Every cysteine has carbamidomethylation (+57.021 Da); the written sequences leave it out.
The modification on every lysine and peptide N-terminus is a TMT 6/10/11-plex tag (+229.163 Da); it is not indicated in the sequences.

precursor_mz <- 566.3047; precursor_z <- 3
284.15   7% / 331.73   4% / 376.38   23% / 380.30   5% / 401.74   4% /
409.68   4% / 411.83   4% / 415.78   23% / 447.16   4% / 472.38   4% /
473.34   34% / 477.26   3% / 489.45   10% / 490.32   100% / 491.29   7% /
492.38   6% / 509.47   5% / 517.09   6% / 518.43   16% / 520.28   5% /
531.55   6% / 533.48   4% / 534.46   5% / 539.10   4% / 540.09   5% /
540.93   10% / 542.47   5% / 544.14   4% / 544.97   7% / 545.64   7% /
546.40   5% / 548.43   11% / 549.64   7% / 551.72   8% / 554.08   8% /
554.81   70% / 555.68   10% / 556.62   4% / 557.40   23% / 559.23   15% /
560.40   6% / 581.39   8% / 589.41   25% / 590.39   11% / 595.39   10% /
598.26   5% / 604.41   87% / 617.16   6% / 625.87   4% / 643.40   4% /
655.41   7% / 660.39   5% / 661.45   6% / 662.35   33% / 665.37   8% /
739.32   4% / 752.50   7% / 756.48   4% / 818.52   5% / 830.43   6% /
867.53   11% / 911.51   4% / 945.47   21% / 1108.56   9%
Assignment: EVGM(+15.99)PADYVNK
Confidence: 99%
Not ruled out: -
PTMs: oxidation on M4
Elemental formula: C69[13C]8H123N15[15N]2O23S
Calculated mass: 1695.8908 Da
Precursor error: +0.9 ppm
Explained intensity: 64%
Protein's organism: Homo sapiens
Matched peaks:
284.15   7% unknown / 331.73   4% unknown / 376.38   23% y1 / 380.30   5% b5^2 / 401.74   4% unknown /
409.68   4% unknown / 411.83   4% unknown / 415.78   23% b6^2 / 447.16   4% unknown / 472.38   4% y2-18 /
473.34   34% b7^2 / 477.26   3% unknown / 489.45   10% unknown / 490.32   100% y2 / 491.29   7% y2 M+1 /
492.38   6% unknown / 509.47   5% unknown / 517.09   6% unknown / 518.43   16% y7^2 / 520.28   5% unknown /
531.55   6% unknown / 533.48   4% unknown / 534.46   5% unknown / 539.10   4% unknown / 540.09   5% unknown /
540.93   10% unknown / 542.47   5% unknown / 544.14   4% unknown / 544.97   7% unknown / 545.64   7% unknown /
546.40   5% unknown / 548.43   11% unknown / 549.64   7% unknown / 551.72   8% unknown / 554.08   8% unknown /
554.81   70% b8^2 / 555.68   10% unknown / 556.62   4% unknown / 557.40   23% unknown / 559.23   15% unknown /
560.40   6% unknown / 581.39   8% unknown / 589.41   25% y3 / 590.39   11% y3 M+1 / 595.39   10% b9-18^2 /
598.26   5% unknown / 604.41   87% b9^2 / 617.16   6% unknown / 625.87   4% unknown / 643.40   4% unknown /
655.41   7% unknown / 660.39   5% unknown / 661.45   6% unknown / 662.35   33% b4 / 665.37   8% unknown /
739.32   4% unknown / 752.50   7% y4 / 756.48   4% unknown / 818.52   5% unknown / 830.43   6% b6 /
867.53   11% y5 / 911.51   4% unknown / 945.47   21% b7 / 1108.56   9% b8

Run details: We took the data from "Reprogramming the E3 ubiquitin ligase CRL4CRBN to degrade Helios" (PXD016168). The specimen is from Homo sapiens. Sample details: run type: fraction series; strain: Jurkat; material: cells; health: T-cell acute lymphoblastic leukemia cell line; time: 4 hours; tmt channels: vehicle (DMSO) x3, ALV1 1 µM, ALV2 1 µM; fraction: 16. Protein digestion was performed with trypsin. Peptides were fragmented with CID and the spectra were recorded on Orbitrap Fusion Lumos. Fragments were measured at unit resolution, so match them within 0.5 m/z.